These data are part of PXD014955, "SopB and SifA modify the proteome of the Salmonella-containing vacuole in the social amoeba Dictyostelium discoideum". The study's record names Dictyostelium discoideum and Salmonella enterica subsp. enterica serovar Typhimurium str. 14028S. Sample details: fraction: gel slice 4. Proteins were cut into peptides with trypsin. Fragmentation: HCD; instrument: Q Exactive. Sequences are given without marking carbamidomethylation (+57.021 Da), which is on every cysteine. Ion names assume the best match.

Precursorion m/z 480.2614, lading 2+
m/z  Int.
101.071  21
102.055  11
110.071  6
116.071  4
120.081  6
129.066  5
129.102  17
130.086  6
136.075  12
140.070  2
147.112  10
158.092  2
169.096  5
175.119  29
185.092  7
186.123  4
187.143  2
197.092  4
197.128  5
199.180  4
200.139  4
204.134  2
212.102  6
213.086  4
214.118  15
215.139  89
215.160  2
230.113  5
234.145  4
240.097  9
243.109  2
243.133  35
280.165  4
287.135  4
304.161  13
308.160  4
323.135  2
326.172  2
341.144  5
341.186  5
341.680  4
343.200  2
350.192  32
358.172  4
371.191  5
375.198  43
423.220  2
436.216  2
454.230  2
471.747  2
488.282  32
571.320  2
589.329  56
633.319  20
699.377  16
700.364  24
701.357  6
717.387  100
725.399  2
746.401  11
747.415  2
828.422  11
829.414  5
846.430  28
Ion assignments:
101.071,immonium Q
102.055,immonium E
158.092,y1-NH3
175.119,y1
212.102,int(QT-H2O)
215.139,a2
230.113,int(QT)
243.133,b2
287.135,y2-NH3
304.161,y2
343.200,a3
350.192,y6-H2O++
358.172,y3-NH3
371.191,b3
375.198,y3
454.230,b4-H2O
471.747,precursor-NH3++
488.282,y4
571.320,y5-H2O
589.329,y5
699.377,y6-H2O
700.364,y6-NH3
717.387,y6
828.422,y7-H2O
846.430,y7
Putative peptide: LEQTLAER
Confidence in the match: 99%
Monoisotopic mass: 958.5084 Da
Precursor mass error: -0.1 ppm
Share of listed intensity explained: 72%
Bonds covered: 7 of 7
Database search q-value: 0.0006
Taxon: Dictyostelium discoideum
Precursor neutral mass: 958.508 Da
Residues whose order the peaks leave open: none